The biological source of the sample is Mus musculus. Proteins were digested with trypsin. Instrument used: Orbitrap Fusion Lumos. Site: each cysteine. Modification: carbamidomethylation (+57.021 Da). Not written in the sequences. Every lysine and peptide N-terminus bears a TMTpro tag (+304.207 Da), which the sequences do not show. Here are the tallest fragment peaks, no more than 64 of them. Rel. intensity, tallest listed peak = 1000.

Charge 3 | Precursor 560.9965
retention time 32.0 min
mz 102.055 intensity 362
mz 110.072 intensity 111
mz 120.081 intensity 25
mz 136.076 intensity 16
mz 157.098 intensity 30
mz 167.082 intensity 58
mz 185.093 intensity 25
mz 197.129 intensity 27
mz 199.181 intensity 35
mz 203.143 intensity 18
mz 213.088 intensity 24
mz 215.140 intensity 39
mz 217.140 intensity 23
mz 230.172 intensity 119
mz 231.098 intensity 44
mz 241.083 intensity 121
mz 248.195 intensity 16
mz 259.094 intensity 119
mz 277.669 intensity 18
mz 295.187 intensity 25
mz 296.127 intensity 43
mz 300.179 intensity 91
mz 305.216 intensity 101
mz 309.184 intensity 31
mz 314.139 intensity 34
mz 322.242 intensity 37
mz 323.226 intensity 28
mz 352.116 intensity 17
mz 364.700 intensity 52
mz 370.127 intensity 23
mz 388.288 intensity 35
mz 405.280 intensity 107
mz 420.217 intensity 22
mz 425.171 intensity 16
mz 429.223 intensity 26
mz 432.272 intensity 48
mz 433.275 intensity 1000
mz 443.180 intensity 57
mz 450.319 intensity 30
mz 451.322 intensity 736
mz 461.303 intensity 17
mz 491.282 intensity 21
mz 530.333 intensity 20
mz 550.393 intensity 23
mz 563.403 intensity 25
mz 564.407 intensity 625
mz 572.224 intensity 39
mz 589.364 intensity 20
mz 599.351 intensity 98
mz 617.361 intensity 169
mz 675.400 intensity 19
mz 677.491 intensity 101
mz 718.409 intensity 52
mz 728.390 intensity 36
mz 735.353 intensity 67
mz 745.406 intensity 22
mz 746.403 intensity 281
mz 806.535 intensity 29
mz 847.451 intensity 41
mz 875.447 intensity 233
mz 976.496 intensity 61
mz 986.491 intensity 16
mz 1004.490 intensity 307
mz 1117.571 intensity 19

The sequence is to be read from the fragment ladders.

Precursor m/z 560.9965, charge 3+, neutral mass 1679.968 Da.

Stepping through the y ions from the C-terminus, beginning from water plus a proton (19.018):
y1 451.322: +432.304 = K(+304.21)
y2 564.407: +113.085 = L/I
y3 677.491: +113.084 = L/I
y4 806.535: +129.044 = E
MH+ - last y ion: 874.44 = an unread stretch

Series: b; read from: N-terminus; start: a proton (1.007):
b1 433.275: +432.268 = Q with the terminal +304.21
b2 530.333: +97.058 = P
b3 617.361: +87.028 = S
b4 746.403: +129.042 = E
b5 875.447: +129.044 = E
b6 1004.490: +129.043 = E
b7 1117.571: +113.081 = L/I
Interval from the last b ion to the full peptide (MH+ less H2O): 545.39 = maybe K(+304.21) + L/I; order not shown

Record: peptide QPSEEEIIK, matched; mass 1679.959 Da, calculated. Telling L from I takes more than these masses.

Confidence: 99%
Peaks accounted for: y1 (451.32), y2 (564.41), y3 (677.49), y4 (806.54), b1 (433.28), b2 (530.33), b3 (617.36), b4 (746.40), b5 (875.45), b6 (1004.49), b7 (1117.57), b3-H2O (599.35), b4-H2O (728.39), a1 (405.28), a3 (589.36), a4 (718.41), a5 (847.45), a6 (976.50), int. PS-CO (157.10), int. PS-H2O (167.08), int. PS (185.09), int. EE-CO (231.10), int. EE-H2O (241.08), int. EE (259.09), int. PSE-H2O (296.13), int. PSE (314.14), int. PSEE (443.18), int. PSEEE (572.22), E immonium (102.06), whole tag (305.22)